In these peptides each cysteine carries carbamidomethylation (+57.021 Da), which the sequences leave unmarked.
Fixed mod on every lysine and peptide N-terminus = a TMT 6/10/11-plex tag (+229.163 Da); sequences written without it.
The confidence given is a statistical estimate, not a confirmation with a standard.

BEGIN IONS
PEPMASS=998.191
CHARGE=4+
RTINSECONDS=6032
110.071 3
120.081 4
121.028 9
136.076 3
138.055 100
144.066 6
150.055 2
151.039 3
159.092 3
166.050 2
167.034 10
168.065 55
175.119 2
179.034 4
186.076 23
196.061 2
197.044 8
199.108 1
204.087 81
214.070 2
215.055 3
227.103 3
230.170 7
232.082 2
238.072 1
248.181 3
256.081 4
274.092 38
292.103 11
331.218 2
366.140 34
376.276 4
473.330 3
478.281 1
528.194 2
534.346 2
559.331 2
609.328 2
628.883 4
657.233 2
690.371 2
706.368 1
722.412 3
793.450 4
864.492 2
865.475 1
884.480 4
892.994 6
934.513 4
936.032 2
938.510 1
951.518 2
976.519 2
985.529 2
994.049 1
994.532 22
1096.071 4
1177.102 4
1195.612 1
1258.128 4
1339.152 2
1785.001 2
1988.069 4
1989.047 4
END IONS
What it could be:
1) TFMLAASWN[+2204.7724]GTK (prob. 0.90)
Elemental formula: C160[13C]8H267N23[15N]2O82S; Share of listed intensity explained: 81%; Residues the ladder does not order: F2-M3, W8-N9, G10-T11
Marked peaks: 120.08 = Imm-F; 138.06 = HexNAc fragment oxonium; 144.07 = HexNAc fragment oxonium; 159.09 = Imm-W; 168.07 = HexNAc-2H2O oxonium; 186.08 = HexNAc-H2O oxonium; 204.09 = HexNAc oxonium; 230.17 = whole tag; 274.09 = NeuAc-H2O oxonium; 292.10 = NeuAc oxonium; 331.22 = b1; 366.14 = HexHexNAc oxonium; 376.28 = y1; 528.19 = Hex2HexNAc oxonium; 534.35 = y3; 609.33 = b3; 657.23 = HexHexNAcNeuAc oxonium; 722.41 = b4; 793.45 = b5; 864.49 = b6; 892.99 = Y0(2+); 951.52 = b7; 994.53 = Y1(2+); 1096.07 = Y2(2+); 1177.10 = Y3(2+); 1258.13 = Y4(2+); 1339.15 = Y5(2+); 1988.07 = Y1

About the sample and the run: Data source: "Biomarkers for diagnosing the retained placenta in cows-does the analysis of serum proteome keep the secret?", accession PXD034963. The sample was obtained from Bos taurus. Sample details: material: serum; time: 12-24 h after calving; mixed groups: retained placenta and physiologic puerperium samples plus pooled internal standard. Cleavage enzyme: trypsin. The measurements were made on Q Exactive.